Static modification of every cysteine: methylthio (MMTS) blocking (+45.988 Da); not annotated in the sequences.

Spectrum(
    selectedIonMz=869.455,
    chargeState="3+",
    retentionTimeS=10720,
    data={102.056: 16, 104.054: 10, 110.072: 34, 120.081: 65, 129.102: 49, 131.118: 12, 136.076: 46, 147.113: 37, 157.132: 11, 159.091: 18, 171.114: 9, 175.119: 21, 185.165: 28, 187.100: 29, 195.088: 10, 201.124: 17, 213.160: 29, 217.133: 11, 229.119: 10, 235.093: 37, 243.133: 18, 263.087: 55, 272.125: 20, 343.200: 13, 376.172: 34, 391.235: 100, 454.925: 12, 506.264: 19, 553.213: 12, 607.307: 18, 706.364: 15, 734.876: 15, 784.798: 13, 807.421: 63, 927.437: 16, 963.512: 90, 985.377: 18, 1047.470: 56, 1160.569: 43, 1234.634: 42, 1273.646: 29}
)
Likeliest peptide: CIIVEEGKEILVGDVGVTVTDPFK
Reliability: very strong
Matched intensity: 73%
Bond coverage: 12 of 23
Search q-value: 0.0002
Species: Gallus gallus
Observed mass: 2605.343 Da
Annotated peaks: 102.056 (imm(E)), 120.081 (imm(F)), 129.102 (y1-H2O), 147.113 (y1), 185.165 (int(IV-CO)), 201.124 (int(VT)), 213.160 (int(IV)), 229.119 (int(VE)), 235.093 (a2), 243.133 (int(EI)), 263.087 (b2), 272.125 (int(VGD)), 376.172 (b3), 391.235 (y3), 506.264 (y4), 607.307 (y5), 807.421 (y7), 963.512 (y9), 1047.470 (b9), 1160.569 (b10), 1234.634 (y12), 1273.646 (b11)

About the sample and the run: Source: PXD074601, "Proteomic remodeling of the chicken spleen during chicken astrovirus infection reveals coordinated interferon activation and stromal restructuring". Species: Gallus gallus. The study asks how chicken astrovirus infection, linked to white chick syndrome, changes the spleen proteome. Twenty-one-day-old specific-pathogen-free White Leghorn chickens were orally infected with the virus or given PBS, and spleens taken 4 days later were compared by label-free quantitative proteomics and integrated with earlier RNA-seq data. Recorded for this sample: strain: specific-pathogen-free White Leghorn; material: spleen; time: 4 days post-infection. Digested with trypsin. The mass spectrometer was Q Exactive.